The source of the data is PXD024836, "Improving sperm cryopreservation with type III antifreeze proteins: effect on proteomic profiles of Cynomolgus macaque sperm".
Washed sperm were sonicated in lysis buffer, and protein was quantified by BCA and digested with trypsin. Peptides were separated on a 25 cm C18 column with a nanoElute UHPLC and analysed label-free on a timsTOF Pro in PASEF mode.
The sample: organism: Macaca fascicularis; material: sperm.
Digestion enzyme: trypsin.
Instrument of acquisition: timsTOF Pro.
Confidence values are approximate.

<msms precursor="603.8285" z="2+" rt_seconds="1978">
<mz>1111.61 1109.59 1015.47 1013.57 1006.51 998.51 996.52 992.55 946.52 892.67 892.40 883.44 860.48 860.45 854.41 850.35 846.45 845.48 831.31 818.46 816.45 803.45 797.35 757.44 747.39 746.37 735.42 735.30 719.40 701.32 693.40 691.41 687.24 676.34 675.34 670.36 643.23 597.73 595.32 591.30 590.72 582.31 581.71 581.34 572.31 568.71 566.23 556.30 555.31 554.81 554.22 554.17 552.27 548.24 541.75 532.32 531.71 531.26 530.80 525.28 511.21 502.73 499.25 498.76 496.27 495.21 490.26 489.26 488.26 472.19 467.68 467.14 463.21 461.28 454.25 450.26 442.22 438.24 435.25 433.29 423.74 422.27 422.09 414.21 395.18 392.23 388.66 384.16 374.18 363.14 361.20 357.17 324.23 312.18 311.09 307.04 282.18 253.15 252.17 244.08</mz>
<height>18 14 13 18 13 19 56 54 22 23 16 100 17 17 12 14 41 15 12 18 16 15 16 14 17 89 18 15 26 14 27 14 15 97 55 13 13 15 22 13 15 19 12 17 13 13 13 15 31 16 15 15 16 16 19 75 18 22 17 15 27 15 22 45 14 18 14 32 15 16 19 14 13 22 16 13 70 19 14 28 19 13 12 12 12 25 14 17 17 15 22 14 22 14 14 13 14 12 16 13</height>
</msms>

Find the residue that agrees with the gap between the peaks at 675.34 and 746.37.
The step is 71.03; alanine (A) has residue mass 71.04 and matches it.

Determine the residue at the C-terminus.
Lysine (K).

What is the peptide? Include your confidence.
PLLHAWQVDK
Estimated confidence: 99%

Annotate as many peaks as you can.
361.20 is y3 | 489.26 is y4 | 675.34 is y5 | 746.37 is y6 | 883.44 is y7 | 442.22 is y7++ | 996.52 is y8 | 498.76 is y8++ | 1109.59 is y9 | 555.31 is y9++ | 324.23 is b3 | 461.28 is b4 | 532.32 is b5 | 846.45 is b7 | 423.74 is b7++ | 490.26 is y8-NH3++ | 433.29 is a4 | 818.46 is a7 | 595.32 is parent-NH3++

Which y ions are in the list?
y3, y4, y5, y6, y7, y8 and y9.